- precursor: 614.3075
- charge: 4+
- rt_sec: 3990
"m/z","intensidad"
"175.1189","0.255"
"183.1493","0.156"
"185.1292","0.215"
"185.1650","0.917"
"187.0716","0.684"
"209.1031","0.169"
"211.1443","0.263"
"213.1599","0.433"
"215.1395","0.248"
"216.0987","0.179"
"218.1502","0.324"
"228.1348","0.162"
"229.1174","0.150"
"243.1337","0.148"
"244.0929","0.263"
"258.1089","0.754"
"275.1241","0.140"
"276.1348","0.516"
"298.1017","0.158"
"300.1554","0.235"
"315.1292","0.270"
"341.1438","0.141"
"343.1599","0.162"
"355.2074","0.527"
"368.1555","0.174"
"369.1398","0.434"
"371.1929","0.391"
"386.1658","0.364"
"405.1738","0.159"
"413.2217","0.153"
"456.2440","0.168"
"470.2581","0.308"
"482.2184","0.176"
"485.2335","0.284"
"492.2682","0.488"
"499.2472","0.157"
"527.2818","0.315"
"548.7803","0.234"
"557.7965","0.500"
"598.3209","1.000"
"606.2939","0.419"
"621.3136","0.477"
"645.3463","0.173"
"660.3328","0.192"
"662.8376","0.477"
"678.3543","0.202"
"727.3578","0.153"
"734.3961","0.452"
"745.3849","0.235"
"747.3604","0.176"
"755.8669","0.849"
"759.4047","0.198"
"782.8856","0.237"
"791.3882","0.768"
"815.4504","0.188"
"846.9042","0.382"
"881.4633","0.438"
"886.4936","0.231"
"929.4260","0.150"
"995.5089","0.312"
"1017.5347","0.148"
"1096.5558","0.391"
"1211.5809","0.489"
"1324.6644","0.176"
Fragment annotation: 218.1502 (y2) | 355.2074 (y3) | 492.2682 (y4) | 621.3136 (y5) | 734.3961 (y6) | 881.4633 (y7) | 995.5089 (y8) | 1096.5558 (y9) | 548.7803 (y9(2+)) | 1211.5809 (y10) | 606.2939 (y10(2+)) | 1324.6644 (y11) | 662.8376 (y11(2+)) | 727.3578 (y12(2+)) | 755.8669 (y13(2+)) | 791.3882 (y14(2+)) | 213.1599 (b2) | 456.2440 (b4) | 527.2818 (b5) | 598.3209 (b6) | 745.3849 (b7) | 747.3604 (y13-NH3(2+)) | 846.9042 (y15-NH3(2+)) | 185.1650 (a2) | 187.0716 (int. DA) | 209.1031 (int. HA) | 215.1395 (int. EL-CO) | 216.0987 (int. TN) | 228.1348 (int. VQ) | 229.1174 (int. LD) | 243.1337 (int. EL) | 244.0929 (int. QD) | 258.1089 (int. DAA) | 275.1241 (int. HH) | 276.1348 (int. FQ) | 300.1554 (int. GEL) | 315.1292 (int. QDA) | 343.1599 (int. VQD) | 371.1929 (int. AGEL) | 386.1658 (int. QDAA) | 405.1738 (int. DAAF)
Peptide: IVQDAAFQAGELDTNFLEHHAK
P(correct): 99%
Other contenders: none
Modified residues: none
Monoisotopic mass: 2453.1975 Da
Intensity explained: 75%
Taxon: Myxococcus xanthus
Neutral mass: 2453.201 Da

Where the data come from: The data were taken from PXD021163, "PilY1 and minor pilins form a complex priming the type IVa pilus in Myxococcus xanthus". Sample from Myxococcus xanthus DK 1622. The sample: strain: DK1622 derivative. Protease: trypsin. Mass spectrometer used: Q Exactive.